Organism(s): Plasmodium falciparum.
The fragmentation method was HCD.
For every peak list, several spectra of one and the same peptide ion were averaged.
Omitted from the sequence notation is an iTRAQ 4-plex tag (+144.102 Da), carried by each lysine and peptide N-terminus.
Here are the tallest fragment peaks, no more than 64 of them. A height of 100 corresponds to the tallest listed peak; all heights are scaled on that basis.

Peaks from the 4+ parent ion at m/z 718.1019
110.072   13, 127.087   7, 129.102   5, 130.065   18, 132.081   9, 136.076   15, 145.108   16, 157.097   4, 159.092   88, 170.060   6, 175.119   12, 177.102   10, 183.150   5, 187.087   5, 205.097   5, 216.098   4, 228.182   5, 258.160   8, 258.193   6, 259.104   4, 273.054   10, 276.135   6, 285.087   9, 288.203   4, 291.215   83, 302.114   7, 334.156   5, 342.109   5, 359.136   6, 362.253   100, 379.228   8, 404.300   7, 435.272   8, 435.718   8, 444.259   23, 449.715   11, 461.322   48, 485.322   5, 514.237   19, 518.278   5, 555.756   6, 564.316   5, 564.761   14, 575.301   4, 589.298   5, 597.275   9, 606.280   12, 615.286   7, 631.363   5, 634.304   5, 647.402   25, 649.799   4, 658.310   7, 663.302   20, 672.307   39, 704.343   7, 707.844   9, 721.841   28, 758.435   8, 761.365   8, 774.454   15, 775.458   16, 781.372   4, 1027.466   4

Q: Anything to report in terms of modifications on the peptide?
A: No modification to report.

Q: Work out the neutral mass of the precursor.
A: By the relation M = (m/z − 1.00728) × 4, M is 2868.378 Da.

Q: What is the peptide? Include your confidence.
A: LADMEGHETTNVFWDGFQWVAK [99%]

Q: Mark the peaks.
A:
110.072 → Imm-H
145.108 → tag ion
159.092 → Imm-W
177.102 → internal GF-CO
205.097 → internal GF
216.098 → internal TN
258.193 → b1
276.135 → internal FQ
291.215 → y1
302.114 → internal WD
334.156 → internal FW
359.136 → internal WDG
362.253 → y2
444.259 → b3
449.715 → b7^2+
461.322 → y3
514.237 → b8^2+
555.756 → b9-H2O^2+
564.761 → b9^2+
575.301 → b4
606.280 → b10-H2O^2+
615.286 → b10^2+
647.402 → y4
663.302 → b11-H2O^2+
672.307 → b11^2+
704.343 → b5
721.841 → b12^2+
758.435 → y5-NH3
761.365 → b6
775.458 → y5
1027.466 → b8